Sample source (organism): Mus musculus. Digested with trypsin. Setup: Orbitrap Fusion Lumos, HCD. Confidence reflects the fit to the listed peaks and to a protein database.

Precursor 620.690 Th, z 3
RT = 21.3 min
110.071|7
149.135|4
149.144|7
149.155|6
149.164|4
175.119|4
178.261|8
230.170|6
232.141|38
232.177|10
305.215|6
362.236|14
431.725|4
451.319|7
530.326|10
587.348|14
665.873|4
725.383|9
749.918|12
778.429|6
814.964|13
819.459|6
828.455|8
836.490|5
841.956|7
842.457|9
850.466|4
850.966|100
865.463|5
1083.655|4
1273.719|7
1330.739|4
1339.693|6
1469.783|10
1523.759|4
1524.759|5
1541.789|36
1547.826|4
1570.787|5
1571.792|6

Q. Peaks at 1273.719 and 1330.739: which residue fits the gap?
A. Subtraction gives 57.020, which matches the residue mass of glycine (G) (57.021).

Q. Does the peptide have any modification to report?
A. Yes, namely a TMTpro tag on the N-terminus and a TMTpro tag on K11.

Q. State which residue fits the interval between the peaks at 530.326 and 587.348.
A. The separation is 57.022, consistent with glycine (G) at residue mass 57.021.

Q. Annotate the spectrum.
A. 175.119 [y_1 +R] | 232.141 [y_2 +G] | 836.490 [y_5 +GK[TMTpro]D] | 1273.719 [y_10] | 1330.739 [y_11 +G] | 665.873 [y_11^2] | 749.918 [y_13^2 +PA] | 362.236 [b_1 +[TMTpro]-G] | 530.326 [b_3 +PA] | 587.348 [b_4 +G] | 828.455 [b_7 +PSG] | 814.964 [b_12^2] | 819.459 [y_5-17] | 305.215 [whole tag]

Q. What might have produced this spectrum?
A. [TMTpro]-GPAGPSGPVGK[TMTpro]DGR
Confidence: 99%